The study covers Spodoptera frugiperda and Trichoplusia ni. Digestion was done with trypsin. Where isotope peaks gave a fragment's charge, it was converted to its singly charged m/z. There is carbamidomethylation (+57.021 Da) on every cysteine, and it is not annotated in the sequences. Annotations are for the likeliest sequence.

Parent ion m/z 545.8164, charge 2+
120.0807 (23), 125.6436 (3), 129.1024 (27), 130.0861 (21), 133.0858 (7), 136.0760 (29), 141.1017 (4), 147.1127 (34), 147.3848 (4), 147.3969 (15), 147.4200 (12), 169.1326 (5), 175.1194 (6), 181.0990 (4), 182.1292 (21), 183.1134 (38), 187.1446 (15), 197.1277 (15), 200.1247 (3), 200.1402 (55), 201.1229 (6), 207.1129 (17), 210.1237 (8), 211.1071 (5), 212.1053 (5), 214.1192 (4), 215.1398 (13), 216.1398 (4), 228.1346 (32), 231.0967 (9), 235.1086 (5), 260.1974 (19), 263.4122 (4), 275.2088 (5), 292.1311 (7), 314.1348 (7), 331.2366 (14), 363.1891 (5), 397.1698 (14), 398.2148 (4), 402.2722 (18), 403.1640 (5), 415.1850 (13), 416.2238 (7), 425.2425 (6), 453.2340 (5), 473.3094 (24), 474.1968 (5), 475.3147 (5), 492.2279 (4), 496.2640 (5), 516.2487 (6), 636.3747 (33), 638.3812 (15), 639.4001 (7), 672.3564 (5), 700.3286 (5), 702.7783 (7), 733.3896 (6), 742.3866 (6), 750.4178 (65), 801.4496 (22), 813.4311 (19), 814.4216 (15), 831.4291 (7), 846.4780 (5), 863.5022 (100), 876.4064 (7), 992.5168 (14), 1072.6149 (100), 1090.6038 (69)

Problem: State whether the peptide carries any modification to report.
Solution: No modification to report.

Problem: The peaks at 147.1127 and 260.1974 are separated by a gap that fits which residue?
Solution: With a residue mass of 113.0841, leucine or isoleucine (L/I) matches the gap of 113.0847.

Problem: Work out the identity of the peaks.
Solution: 147.11 (y(1) +K), 260.20 (y(2) +L), 331.24 (y(3) +A), 402.27 (y(4) +A), 473.31 (y(5) +A), 636.37 (y(6) +Y), 750.42 (y(7) +N), 863.50 (y(8) +L), 228.13 (b(2) +QV), 831.43 (b(8)), 129.10 (y(1)-H2O), 130.09 (y(1)-NH3), 733.39 (y(7)-NH3), 846.48 (y(8)-NH3), 210.12 (b(2)-H2O), 211.11 (b(2)-NH3), 742.39 (b(7)-H2O), 813.43 (b(8)-H2O), 814.42 (b(8)-NH3), 200.14 (a(2)), 207.11 (internal YA-CO), 214.12 (internal AAA), 235.11 (internal YA), 136.08 (Imm-Y)

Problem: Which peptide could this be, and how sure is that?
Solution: QVLNYAAALK
Estimated confidence: 99%

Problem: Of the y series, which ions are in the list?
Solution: y1, y2, y3, y4, y5, y6, y7 and y8.